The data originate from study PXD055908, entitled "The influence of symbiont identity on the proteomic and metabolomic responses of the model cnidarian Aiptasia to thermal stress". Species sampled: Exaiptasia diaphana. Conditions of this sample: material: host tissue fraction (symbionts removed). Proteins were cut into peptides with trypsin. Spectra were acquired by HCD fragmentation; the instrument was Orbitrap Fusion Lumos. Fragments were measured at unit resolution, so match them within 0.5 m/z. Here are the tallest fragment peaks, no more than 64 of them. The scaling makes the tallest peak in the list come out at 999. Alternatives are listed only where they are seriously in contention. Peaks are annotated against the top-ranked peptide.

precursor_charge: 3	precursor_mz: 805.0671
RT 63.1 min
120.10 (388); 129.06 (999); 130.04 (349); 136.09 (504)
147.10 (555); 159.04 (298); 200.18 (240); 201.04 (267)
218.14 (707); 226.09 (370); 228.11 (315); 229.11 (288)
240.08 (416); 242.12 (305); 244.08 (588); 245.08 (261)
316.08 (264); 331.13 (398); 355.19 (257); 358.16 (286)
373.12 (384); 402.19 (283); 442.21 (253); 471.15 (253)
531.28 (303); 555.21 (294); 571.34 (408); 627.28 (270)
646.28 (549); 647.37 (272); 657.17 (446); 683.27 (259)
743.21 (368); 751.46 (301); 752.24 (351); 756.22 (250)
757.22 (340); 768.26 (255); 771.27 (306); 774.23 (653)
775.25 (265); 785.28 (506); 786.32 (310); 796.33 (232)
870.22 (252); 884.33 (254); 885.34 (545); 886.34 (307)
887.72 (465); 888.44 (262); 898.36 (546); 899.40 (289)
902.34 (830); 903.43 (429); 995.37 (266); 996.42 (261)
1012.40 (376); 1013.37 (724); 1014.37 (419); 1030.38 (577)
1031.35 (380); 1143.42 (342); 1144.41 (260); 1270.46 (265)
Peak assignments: y1-H2O at 129.06 | y1 at 147.10 | y2-NH3 at 201.04 | y2 at 218.14 | b2 at 244.08 | y3 at 331.13 | b3 at 358.16 | y4 at 402.19 | b4 at 471.15 | y5 at 531.28 | b9 2+ at 571.34 | b10-NH3 2+ or b10-H2O 2+ at 627.28 | y6 at 646.28 | y6 isotope at 647.37 | b5 at 657.17 | b11-H2O 2+ at 683.27 | b12 2+ or y7-H2O at 756.22 | b6-NH3 at 768.26 | y7 at 774.23 | y7 isotope at 775.25 | b6 at 785.28 | b6 isotope at 786.32 | b14 2+ or y8-H2O at 884.33 | b7 at 898.36 | b7 isotope at 899.40 | y8 at 902.34 | y8 isotope at 903.43 | b8-NH3 at 995.37 | b8 at 1012.40 | y9 at 1030.38 | y9 isotope at 1031.35 | y10 at 1143.42 | y10 isotope at 1144.41 | b10 at 1270.46
Ranked matches:
* DKNIE[Carbamidomethyl]QLNEELQQQDEAIAK, probability 90%
Modified residues: carbamidomethylation on E5; Calculated monoisotopic mass: 2412.1769 Da; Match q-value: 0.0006; Neutral mass: 2412.179 Da; Stretches of unproven order: D1-K2